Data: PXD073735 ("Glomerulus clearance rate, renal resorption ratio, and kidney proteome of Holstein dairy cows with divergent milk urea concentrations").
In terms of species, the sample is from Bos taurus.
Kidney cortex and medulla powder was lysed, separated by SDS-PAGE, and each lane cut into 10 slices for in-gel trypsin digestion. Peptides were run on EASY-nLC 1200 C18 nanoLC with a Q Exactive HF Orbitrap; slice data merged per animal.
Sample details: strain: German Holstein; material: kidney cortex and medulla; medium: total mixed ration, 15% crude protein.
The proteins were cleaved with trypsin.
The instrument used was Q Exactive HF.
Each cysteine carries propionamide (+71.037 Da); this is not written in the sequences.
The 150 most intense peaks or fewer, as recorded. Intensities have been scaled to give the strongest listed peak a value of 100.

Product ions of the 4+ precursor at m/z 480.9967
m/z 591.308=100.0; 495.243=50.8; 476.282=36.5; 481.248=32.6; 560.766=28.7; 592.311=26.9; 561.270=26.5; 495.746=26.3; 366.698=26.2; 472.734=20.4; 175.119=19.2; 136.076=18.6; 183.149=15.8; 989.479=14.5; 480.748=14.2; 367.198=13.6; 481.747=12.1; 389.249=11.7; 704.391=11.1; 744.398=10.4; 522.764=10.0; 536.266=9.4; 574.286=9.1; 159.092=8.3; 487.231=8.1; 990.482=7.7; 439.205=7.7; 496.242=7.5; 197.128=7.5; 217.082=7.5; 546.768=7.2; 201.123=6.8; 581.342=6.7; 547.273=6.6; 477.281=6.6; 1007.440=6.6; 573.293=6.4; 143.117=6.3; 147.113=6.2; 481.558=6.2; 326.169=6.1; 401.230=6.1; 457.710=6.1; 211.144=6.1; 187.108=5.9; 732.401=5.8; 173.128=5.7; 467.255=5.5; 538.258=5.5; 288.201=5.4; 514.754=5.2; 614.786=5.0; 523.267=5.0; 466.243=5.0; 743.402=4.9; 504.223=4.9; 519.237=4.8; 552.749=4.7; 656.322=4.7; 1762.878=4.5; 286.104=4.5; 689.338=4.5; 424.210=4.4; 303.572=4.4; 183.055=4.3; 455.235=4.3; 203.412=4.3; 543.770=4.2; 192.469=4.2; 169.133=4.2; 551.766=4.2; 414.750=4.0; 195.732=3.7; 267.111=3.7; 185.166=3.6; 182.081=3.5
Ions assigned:
m/z 175.119: y1 +R
m/z 288.201: y2 +L
m/z 389.249: y3 +T
m/z 476.282: y4 +S
m/z 591.308: y5 +N(deam)
m/z 704.391: y6 +L
m/z 401.230: y7²⁺ +P
m/z 656.322: b5
m/z 989.479: b8 +YGL
m/z 495.243: b8²⁺
m/z 560.766: b9²⁺ +M
m/z 573.293: y5-H2O
m/z 574.286: y5-NH3
m/z 551.766: b9-H2O²⁺
m/z 183.149: internal-PL-CO
m/z 211.144: internal-PL
m/z 267.111: internal-HE
m/z 326.169: internal-PLN(deam)
m/z 136.076: imm Y
m/z 477.281: y4 iso1
m/z 495.746: b8²⁺ iso1
m/z 561.270: b9²⁺ iso1
m/z 592.311: y5 iso1
m/z 990.482: b8 iso1
Best match: FKHENYGLMPLN(deam)STLR
Confidence in the match: 0.99
Alternative assignments: none
Chemical formula: C86H133N23O25S
Monoisotopic mass: 1919.9564 Da
Precursor mass error: +0.7 ppm
Cleavages seen: 9 of 15
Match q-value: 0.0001
Residues the ladder does not order: F1-N5, Y6-L8